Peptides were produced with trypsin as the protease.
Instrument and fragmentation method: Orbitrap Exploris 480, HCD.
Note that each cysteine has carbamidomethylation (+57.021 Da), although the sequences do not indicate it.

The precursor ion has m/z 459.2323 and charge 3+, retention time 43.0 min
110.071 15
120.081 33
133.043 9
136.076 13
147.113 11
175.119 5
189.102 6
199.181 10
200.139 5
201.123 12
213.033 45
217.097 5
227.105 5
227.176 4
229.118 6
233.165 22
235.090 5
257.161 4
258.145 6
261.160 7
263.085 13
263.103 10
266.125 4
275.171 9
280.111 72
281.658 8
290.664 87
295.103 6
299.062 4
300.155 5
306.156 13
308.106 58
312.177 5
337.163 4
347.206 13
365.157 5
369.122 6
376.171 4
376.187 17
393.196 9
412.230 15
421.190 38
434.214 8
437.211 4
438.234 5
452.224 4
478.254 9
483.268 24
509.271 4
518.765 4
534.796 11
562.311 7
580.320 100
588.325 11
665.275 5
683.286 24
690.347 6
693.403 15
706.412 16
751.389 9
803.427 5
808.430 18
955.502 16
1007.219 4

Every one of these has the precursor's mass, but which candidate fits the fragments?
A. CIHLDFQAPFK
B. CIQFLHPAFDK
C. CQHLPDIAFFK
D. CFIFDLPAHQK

Answer: D (CFIFDLPAHQK). b and y ions matched: 2 for A, 1 for B, 1 for C and 15 for D.

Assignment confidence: 0.99
Fragment assignments: 110.071 -> imm H, 120.081 -> imm F, 133.043 -> a1, 147.113 -> y1, 201.123 -> DL-CO internal, 229.118 -> DL internal, 233.165 -> FI-CO internal, 257.161 -> y2-H2O, 258.145 -> y2-NH3, 261.160 -> FI internal, 263.103 -> FD internal, 266.125 -> HQ internal, 275.171 -> y2, 280.111 -> a2, 290.664 -> y5^2, 306.156 -> PAH internal, 308.106 -> b2, 337.163 -> AHQ internal, 347.206 -> y6^2, 376.187 -> IFD internal, 393.196 -> a3, 412.230 -> y3, 421.190 -> b3, 434.214 -> PAHQ internal, 478.254 -> y8^2, 483.268 -> y4, 534.796 -> y9^2, 580.320 -> y5, 665.275 -> b5-H2O, 683.286 -> b5, 693.403 -> y6, 808.430 -> y7, 955.502 -> y8